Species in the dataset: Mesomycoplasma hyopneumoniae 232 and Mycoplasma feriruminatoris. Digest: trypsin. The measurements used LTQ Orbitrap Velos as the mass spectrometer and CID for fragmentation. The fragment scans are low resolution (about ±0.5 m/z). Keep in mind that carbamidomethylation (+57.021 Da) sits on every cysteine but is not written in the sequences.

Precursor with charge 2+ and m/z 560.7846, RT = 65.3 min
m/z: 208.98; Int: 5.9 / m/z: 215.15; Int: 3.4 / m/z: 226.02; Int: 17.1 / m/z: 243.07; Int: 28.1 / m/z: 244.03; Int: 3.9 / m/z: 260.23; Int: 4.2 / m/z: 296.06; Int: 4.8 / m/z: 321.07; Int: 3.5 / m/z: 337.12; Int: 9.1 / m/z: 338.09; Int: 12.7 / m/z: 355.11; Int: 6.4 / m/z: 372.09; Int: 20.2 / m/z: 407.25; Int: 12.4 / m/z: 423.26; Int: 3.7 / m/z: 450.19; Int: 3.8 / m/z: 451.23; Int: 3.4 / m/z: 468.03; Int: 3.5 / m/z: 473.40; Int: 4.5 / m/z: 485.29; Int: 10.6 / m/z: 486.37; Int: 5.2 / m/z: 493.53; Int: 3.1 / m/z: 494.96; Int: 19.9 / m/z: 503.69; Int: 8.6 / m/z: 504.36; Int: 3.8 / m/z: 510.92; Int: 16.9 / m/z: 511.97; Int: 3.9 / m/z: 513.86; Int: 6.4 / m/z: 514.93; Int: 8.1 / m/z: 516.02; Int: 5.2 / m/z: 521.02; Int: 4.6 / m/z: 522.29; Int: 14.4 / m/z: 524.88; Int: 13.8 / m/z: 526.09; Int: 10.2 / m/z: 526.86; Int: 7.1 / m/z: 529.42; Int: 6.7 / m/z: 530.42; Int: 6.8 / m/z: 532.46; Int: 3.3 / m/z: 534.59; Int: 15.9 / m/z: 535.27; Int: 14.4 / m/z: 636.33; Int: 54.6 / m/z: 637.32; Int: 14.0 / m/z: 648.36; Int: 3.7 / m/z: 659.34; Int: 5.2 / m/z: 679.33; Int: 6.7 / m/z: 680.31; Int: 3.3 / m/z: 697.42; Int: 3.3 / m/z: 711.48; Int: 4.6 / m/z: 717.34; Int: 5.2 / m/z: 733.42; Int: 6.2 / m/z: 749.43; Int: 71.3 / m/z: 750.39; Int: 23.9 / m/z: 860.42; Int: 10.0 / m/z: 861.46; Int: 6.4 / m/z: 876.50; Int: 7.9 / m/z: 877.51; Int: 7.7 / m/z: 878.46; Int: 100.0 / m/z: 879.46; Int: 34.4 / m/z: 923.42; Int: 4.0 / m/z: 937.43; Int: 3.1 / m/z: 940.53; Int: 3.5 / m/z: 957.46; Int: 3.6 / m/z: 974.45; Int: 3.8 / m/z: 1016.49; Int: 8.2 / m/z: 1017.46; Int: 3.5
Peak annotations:
260.23  y2 +LK
407.25  y3 +F
522.29  y4 +D
636.33  y5 +N
749.43  y6 +I
878.46  y7 +E
503.69  y8++ +Q
243.07  b2 +NQ
372.09  b3 +E
485.29  b4 +I
974.45  b8
860.42  y7-H2O
494.96  y8-H2O++
226.02  b2-NH3
355.11  b3-NH3
957.46  b8-NH3
215.15  a2
637.32  y5 isotope
750.39  y6 isotope
879.46  y7 isotope
Interpretation: NQEINDFLK
Match confidence: almost certain, 99%
Close rivals: none close
Mods: none | Formula: C49H77N13O17 | Monoisotopic mass: 1119.5560 Da | Intensity explained: 63% | Cleavages seen: 8 of 8 | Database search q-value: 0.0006 | Neutral mass: 1119.555 Da | Order not shown by the fragments: none